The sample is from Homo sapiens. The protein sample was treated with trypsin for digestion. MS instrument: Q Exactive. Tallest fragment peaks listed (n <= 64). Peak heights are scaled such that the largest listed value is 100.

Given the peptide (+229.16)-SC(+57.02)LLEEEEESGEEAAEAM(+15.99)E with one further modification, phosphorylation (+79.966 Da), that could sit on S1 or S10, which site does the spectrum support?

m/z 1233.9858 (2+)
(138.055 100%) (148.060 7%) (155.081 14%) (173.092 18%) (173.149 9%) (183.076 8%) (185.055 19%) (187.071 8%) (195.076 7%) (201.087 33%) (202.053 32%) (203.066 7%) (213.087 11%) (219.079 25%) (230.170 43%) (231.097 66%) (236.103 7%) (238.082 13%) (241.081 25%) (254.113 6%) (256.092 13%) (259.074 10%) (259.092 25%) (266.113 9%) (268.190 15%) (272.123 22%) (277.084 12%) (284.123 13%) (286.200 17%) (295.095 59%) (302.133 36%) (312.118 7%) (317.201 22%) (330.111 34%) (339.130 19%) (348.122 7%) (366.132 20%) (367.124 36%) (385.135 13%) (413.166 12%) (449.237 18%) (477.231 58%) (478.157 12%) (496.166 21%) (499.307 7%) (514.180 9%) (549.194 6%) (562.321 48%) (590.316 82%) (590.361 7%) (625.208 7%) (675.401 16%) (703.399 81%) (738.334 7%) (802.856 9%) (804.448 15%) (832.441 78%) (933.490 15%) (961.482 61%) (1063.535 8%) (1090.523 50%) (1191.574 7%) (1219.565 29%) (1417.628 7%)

The location is S10: (+229.16)-SC(+57.02)LLEEEEES(+79.97)GEEAAEAM(+15.99)E. S10 fits b3 at 590.316, b4 at 703.399 and b5 at 832.441; the alternative, S1, fails to.

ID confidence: secure
Peaks accounted for: 148.060 [y1]; 295.095 [y2]; 366.132 [y3]; 317.201 [b1]; 477.231 [b2]; 590.316 [b3]; 703.399 [b4]; 832.441 [b5]; 961.482 [b6]; 1090.523 [b7]; 1219.565 [b8]; 231.097 [y2-CH4SO]; 277.084 [y2-H2O]; 302.133 [y3-CH4SO]; 348.122 [y3-H2O]; 1417.628 [b10-H3PO4]; 449.237 [a2]; 562.321 [a3]; 675.401 [a4]; 804.448 [a5]; 933.490 [a6]; 1191.574 [a8]; 173.092 [int(EA-CO)]; 183.076 [int(EA-H2O)]; 187.071 [int(GE)]; 201.087 [int(EA)]; 219.079 [int(AM(+15.99))]; 241.081 [int(EE-H2O)]; 254.113 [int(EAA-H2O)]; 259.092 [int(EE)]; 272.123 [int(EAA)]; 230.170 [tag ion]